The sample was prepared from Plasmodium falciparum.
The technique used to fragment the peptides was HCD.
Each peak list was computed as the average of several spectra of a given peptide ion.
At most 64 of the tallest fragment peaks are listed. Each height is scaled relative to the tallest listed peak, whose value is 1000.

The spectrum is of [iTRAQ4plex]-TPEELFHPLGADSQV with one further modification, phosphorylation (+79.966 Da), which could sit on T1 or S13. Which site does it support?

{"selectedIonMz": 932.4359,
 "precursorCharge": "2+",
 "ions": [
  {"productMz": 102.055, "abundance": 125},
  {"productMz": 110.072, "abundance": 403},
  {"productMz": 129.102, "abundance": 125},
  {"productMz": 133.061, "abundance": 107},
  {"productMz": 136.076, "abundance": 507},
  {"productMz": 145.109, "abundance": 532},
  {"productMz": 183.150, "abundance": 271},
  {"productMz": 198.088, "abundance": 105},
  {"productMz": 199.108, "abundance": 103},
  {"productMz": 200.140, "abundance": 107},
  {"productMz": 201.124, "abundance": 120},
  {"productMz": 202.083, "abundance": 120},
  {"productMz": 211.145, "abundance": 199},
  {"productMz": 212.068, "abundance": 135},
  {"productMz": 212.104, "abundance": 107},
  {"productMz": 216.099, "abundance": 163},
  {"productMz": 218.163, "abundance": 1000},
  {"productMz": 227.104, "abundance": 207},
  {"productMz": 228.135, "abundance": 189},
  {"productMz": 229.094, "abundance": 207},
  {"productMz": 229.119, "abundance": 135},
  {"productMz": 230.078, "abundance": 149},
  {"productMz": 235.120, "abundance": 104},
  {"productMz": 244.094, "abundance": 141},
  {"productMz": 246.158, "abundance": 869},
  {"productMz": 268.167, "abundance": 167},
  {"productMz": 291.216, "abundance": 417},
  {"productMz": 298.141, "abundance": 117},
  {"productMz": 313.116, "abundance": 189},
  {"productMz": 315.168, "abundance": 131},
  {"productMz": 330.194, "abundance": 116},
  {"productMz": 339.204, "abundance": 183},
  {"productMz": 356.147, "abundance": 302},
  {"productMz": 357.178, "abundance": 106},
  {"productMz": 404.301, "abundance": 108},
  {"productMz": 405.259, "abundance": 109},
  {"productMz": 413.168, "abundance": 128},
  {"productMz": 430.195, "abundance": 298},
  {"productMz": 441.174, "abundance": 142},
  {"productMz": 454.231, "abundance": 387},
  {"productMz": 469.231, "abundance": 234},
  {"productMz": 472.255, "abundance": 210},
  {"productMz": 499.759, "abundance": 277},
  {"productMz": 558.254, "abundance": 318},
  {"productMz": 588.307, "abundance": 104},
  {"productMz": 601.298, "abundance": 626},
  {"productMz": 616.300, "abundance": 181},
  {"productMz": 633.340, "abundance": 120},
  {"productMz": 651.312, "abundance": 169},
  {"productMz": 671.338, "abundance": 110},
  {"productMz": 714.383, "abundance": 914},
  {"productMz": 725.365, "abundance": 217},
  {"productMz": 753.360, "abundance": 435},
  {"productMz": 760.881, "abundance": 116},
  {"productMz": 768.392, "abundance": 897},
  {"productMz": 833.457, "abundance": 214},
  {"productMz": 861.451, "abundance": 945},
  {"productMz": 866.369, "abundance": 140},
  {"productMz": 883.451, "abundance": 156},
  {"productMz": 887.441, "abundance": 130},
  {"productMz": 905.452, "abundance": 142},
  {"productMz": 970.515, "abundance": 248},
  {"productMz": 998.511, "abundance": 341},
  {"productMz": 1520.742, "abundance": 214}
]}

The site of modification is S13; the peptide is [iTRAQ4plex]-TPEELFHPLGADS[Phospho]QV. Checked against b1 at 246.158, b5 at 714.383 and b6 at 861.451: S13 fits, no fit for T1.

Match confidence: 0.99
Explained peaks:
m/z 102.055: immonium E
m/z 110.072: immonium H
m/z 145.109: intact tag
m/z 183.150: int PL-CO
m/z 199.108: int PE-CO
m/z 211.145: int PL
m/z 218.163: a1
m/z 227.104: int PE
m/z 228.135: y2-H2O
m/z 229.119: y2-NH3
m/z 235.120: int HP
m/z 244.094: int GAD
m/z 246.158: b1
m/z 268.167: int PLG
m/z 315.168: y3-H3PO4
m/z 339.204: int PLGA
m/z 356.147: int PEE
m/z 357.178: int LGAD
m/z 430.195: y4-H3PO4
m/z 454.231: int PLGAD
m/z 469.231: int PEEL
m/z 472.255: b3
m/z 499.759: b7++
m/z 558.254: y6-H3PO4
m/z 601.298: b4
m/z 616.300: int PEELF
m/z 633.340: b10++
m/z 671.338: y7-H3PO4
m/z 714.383: b5
m/z 753.360: int PEELFH
m/z 760.881: b13-H3PO4++
m/z 768.392: y8-H3PO4
m/z 833.457: a6
m/z 861.451: b6
m/z 866.369: y8
m/z 883.451: precursor-H3PO4++
m/z 905.452: y9-H3PO4
m/z 970.515: a7
m/z 998.511: b7